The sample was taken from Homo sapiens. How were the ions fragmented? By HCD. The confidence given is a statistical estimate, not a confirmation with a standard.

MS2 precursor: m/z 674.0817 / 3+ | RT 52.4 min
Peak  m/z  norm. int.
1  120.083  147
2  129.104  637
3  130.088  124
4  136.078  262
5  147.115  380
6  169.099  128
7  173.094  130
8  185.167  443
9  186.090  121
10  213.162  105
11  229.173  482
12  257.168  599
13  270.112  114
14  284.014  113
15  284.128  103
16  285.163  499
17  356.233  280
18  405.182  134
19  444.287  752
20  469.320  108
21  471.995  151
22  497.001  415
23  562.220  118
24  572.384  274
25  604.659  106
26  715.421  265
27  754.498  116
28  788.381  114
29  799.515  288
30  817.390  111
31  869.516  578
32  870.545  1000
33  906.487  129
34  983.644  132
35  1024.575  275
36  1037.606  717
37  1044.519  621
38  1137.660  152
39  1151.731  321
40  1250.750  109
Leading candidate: KNILTAIDPAIANLKPSLK [firm]
Elemental formula: C92H162N24O26
Error: +7.0 ppm
Order not fixed by the main ion series: K1-I3, T5-I7, P9-A10, N13-L14, P16-L18
Ions assigned: 147.115 y1, 444.287 y4, 572.384 y5, 799.515 y7, 870.545 y8, 983.644 y9, 1151.731 y11, 356.233 b3, 469.320 b4, 754.498 b7, 869.516 b8, 1037.606 b10, 129.104 y1-H2O, 130.088 y1-NH3, 169.099 int(PA), 173.094 int(TA), 186.090 int(AN), 284.128 int(DPA)